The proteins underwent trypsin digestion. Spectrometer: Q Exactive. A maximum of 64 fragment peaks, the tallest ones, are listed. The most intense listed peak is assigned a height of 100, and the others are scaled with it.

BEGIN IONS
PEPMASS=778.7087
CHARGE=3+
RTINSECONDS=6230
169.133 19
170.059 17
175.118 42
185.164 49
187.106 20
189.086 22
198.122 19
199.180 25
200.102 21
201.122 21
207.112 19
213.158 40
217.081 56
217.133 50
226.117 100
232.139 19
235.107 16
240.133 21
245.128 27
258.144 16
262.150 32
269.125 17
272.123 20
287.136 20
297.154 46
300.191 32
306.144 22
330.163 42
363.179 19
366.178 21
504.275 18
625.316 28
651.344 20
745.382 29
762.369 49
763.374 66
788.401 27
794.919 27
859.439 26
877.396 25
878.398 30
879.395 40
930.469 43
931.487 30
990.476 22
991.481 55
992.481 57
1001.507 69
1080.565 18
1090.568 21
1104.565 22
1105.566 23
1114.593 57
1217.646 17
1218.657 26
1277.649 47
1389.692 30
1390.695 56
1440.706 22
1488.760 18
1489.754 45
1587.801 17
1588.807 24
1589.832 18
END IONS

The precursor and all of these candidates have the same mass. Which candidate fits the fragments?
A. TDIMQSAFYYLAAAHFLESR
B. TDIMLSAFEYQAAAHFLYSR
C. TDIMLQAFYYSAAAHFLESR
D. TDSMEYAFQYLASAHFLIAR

TDIMQSAFYYLAAAHFLESR, choice A. b and y ions with a match: 14 for A, 4 for B, 10 for C and 2 for D.

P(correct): 99%
Peak labels:
175.118 y1
189.086 a2
217.081 b2
245.128 y2-NH3
262.150 y2
269.125 internal QSA-H2O
287.136 internal QSA
306.144 internal SAF
330.163 b3
504.275 y4
651.344 y5
788.401 y6
859.439 y7
930.469 y8
1001.507 y9
1114.593 y10
1277.649 y11
1440.706 y12
1587.801 y13
1588.807 y13 M+1